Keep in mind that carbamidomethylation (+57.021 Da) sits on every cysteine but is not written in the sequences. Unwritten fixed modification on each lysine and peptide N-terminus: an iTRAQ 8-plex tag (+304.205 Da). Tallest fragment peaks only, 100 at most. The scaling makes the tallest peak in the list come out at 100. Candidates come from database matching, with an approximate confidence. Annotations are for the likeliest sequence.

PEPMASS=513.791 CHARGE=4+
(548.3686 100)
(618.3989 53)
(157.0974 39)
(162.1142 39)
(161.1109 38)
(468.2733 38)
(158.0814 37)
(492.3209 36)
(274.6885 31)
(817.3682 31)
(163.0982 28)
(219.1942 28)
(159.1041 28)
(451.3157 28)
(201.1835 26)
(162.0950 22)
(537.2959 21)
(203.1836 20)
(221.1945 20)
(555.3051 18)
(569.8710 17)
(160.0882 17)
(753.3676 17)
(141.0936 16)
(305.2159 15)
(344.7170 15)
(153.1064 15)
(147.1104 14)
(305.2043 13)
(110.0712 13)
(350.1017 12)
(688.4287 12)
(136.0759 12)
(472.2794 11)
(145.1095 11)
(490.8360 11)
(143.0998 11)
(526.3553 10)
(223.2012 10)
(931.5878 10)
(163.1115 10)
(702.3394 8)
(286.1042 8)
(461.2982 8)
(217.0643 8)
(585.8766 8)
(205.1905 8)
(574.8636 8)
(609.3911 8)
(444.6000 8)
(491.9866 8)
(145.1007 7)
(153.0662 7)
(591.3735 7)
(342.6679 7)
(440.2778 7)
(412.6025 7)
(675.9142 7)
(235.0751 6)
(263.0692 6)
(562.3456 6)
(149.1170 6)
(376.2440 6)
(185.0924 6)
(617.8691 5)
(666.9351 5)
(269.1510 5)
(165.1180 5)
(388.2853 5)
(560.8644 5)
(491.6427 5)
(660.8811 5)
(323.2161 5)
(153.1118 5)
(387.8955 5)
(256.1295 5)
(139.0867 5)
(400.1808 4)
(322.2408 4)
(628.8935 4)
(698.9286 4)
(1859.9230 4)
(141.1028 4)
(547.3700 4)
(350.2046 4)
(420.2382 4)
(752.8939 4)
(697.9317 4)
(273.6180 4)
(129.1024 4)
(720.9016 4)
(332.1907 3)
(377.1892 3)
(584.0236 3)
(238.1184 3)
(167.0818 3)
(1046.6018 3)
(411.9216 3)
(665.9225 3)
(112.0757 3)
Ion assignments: immonium Y = 136.08; int. PSA-H2O = 238.12; int. PSA = 256.13; y2(2+) = 274.69; tag ion = 305.22; int. SM(ox)D = 350.10; y6(3+) = 412.60; a1 = 440.28; y1 = 451.32; b1 = 468.27; y3(2+) = 490.84; y4(2+) = 526.36; b2-H2O = 537.30; y2 = 548.37; b2 = 555.31; y5-H2O(2+) = 560.86; y5(2+) = 569.87; int. SAK = 591.37; y6-H2O(2+) = 609.39; y6(2+) = 618.40; y7(2+) = 675.91; int. PSAK = 688.43; b3 = 702.34; b8(2+) = 752.89; b4-CH4SO = 753.37; b4 = 817.37
What it could be:
#1 YSM(ox)DPSAKPK: 99%
Monoisotopic mass: 2051.1489 Da
Intensity explained: 38%

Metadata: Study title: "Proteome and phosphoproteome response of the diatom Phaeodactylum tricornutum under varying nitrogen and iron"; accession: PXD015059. Organism: Phaeodactylum tricornutum. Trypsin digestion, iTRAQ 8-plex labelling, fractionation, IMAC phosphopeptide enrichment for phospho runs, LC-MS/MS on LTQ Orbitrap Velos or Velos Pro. Recorded for this sample: material: cells; fraction: fraction 1. Spectra were acquired on LTQ Orbitrap Velos.